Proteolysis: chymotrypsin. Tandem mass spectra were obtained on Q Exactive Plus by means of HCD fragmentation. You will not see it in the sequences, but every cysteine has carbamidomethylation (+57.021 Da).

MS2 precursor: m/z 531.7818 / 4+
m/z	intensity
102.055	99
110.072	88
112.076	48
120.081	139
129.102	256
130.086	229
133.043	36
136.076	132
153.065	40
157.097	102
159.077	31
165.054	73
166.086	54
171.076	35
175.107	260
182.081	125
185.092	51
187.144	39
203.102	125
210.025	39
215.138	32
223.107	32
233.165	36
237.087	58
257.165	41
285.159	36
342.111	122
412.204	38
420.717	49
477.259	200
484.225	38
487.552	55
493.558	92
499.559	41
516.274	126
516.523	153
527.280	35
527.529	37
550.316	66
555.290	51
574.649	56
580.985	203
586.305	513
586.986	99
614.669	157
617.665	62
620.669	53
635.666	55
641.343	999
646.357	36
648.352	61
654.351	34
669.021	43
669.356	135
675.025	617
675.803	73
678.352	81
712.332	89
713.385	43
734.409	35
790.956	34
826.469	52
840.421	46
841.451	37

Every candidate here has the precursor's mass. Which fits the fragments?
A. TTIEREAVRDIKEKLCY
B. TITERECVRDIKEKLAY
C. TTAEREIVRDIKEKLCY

TTAEREIVRDIKEKLCY, option C. Compare the matched b and y ions: 11 for A, 5 for B and 13 for C.

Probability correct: 99%
Annotation:
y1+	182.081
y2+	342.111
y5+	712.332
y6+	840.421
y6++	420.717
y7++	477.259
y13+++	574.649
y14+++	617.665
y15+++	641.343
y16+++	675.025
b2+	203.102
b10++	586.305
b16+++	648.352
y6-NH3++	412.204
b2-H2O+	185.092
a2+	175.107
parent-H2O++++	527.280
parent-NH3++++	527.529
imm. E	102.055
imm. C(cam)	133.043
imm. Y	136.076